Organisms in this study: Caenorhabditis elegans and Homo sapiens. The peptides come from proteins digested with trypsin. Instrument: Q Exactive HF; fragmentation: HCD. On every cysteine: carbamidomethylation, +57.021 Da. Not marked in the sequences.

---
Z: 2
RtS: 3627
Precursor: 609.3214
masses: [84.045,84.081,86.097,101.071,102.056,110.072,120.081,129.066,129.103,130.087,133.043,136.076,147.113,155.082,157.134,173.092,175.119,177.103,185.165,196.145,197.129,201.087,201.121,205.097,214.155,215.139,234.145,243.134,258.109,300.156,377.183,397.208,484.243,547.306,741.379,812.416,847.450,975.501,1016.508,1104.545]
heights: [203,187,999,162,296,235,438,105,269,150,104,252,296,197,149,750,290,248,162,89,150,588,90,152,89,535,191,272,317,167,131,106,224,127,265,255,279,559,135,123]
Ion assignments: y1 175.119 | y4 547.306 | y8 847.450 | y10 975.501 | y11 1104.545 | b2 243.134 | b3 300.156 | a2 215.139 | internal-EGA 258.109 | immonium E-H2O 84.045 | immonium L/I 86.097 | immonium Q 101.071 | immonium E 102.056
Suggested sequence: IEGAGGSVMIQR, probability 99%
Modified residues: none | Elemental formula: C50H88N16O17S | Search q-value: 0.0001 | Protein: Protein phosphatase ppm-1.A (ppm-1.A, Q19775) | Organism: Caenorhabditis elegans | Observed mass: 1216.628 Da